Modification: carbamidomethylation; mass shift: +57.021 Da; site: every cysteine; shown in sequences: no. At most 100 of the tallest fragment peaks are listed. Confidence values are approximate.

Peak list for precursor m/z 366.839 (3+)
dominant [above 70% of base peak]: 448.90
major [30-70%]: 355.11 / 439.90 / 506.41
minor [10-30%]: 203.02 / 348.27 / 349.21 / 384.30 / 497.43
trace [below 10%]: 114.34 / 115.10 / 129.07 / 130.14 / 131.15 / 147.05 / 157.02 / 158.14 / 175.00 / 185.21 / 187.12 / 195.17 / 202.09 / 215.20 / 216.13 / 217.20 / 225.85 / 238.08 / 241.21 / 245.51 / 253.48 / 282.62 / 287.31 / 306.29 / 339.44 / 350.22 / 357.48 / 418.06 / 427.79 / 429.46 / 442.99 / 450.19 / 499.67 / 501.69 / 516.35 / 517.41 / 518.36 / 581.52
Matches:
* SDEWMFRK: 0.99
Share of listed intensity explained: 61%
Bond coverage: 5 of 7
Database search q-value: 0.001
From protein: Octanoyltransferase LipM (lipM, A0A0H3K8B7)
Protein's organism: Staphylococcus aureus
Neutral mass: 1097.495 Da
Ion assignments:
147.05,y1
175.00,a2
203.02,b2
384.30,y5^2
439.90,y6-18^2
448.90,y6^2
450.19,y3
497.43,y7-18^2
506.41,y7^2

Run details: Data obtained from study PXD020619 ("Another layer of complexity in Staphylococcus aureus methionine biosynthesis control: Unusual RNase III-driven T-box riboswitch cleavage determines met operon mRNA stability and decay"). Source species: Staphylococcus aureus subsp. aureus str. Newman. Peptides were produced with trypsin as the protease. Fragments were measured at unit resolution, so match them within 0.5 m/z.